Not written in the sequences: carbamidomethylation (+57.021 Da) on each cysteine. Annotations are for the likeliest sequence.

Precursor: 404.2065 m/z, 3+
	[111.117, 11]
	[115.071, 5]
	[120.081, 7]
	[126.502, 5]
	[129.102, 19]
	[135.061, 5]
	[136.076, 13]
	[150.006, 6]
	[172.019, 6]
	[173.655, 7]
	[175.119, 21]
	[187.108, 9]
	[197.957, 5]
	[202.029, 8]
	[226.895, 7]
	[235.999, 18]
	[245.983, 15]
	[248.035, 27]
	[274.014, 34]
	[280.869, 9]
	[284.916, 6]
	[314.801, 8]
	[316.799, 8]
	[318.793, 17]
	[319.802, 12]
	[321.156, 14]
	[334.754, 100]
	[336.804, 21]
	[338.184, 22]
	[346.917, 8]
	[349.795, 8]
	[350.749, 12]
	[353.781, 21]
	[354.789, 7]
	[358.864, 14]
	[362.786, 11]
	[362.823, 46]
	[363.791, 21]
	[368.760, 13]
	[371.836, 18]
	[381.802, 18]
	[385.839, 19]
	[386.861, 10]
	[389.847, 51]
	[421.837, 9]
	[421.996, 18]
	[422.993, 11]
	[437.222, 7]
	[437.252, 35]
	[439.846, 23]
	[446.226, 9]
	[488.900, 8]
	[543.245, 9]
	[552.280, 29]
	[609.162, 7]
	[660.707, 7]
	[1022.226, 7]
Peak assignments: 175.119: y1 +R; 338.184: y2 +Y; 437.252: y3 +V; 552.280: y4 +D; 446.226: b4; 437.222: b8++; 321.156: y2-NH3; 543.245: b5-NH3; 136.076: immonium Y
Rank 1: SKTENVDVYR
Confidence: confident
PTMs: none; Chemical formula: C51H83N15O19; Calculated monoisotopic mass: 1209.5990 Da; Matched intensity: 18%; Backbone bonds with an ion: 5 of 9; Source protein: P-type sodium-transporting ATPase4 (PBANKA_0610400, A0A509AJJ3); Precursor neutral mass: 1209.598 Da; Order not shown by the fragments: S1-E4, N5-V6

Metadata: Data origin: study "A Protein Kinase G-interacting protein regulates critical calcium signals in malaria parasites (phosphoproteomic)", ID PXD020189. Derived from Plasmodium berghei ANKA. The study examines how the cGMP-dependent protein kinase PKG controls calcium signals in malaria parasites through its partner protein ICM1. Phosphoproteomic analysis in Plasmodium berghei gametocytes maps a densely phosphorylated ICM1 region whose phosphorylation depends on PKG activity. Recorded for this sample: strain: ANKA. Digested with trypsin. Instrument of acquisition: Orbitrap Fusion Lumos.